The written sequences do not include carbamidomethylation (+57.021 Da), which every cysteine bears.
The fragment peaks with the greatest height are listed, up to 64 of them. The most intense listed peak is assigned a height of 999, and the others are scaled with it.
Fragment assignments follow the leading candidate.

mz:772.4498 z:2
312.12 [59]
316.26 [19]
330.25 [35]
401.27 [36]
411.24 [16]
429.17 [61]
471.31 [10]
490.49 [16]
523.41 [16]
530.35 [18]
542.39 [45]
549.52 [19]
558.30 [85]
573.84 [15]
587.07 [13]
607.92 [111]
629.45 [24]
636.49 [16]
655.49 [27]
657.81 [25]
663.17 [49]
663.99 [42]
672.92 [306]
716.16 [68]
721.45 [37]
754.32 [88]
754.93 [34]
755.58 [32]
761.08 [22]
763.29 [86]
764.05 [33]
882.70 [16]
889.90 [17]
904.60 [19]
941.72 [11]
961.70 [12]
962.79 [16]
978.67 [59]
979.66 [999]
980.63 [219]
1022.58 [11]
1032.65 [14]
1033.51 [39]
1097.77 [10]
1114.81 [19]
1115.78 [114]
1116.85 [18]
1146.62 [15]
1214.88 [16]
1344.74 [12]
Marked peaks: y(4) at 471.31; y(5) at 542.39; y(6) at 655.49; y(9) at 979.66; y(10) at 1115.78; y(10)++ at 558.30; y(11)++ at 607.92; y(13)++ at 716.16; b(3) at 330.25; b(4) at 429.17; b(3)-H2O at 312.12; a(4) at 401.27; precursor-H2O++ at 763.29; y(9) 13C at 980.63; y(10) 13C at 1116.85
Sequence: LSEVK(+8.01)PLNIAQASR(+10.01)
Estimated confidence: confident
Modifications: a heavy SILAC label on K5 and a heavy SILAC label on R14; Monoisotopic mass: 1542.8849 Da; Mass error: +0.1 ppm; Share of listed intensity explained: 64%; Backbone bonds with an ion: 7 of 13; Protein match: tRNA uridine 5-carboxymethylaminomethyl modification enzyme MnmG (mnmG, A6QKK1); Protein positions: 586-599; Residues the ladder does not order: S2-E3, P6-N8, Q11-R14

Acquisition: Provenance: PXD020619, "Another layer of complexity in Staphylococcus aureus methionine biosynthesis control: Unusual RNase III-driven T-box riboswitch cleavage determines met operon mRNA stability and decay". The sample under study is from Staphylococcus aureus subsp. aureus str. Newman. Sample details: strain: Newman; material: cells; medium: chemically defined medium without methionine; treatment: methionine addition after methionine deprivation; dose: 10 mM methionine. Proteolytic enzyme: trypsin. Expect fragment mass errors of up to 0.5 m/z.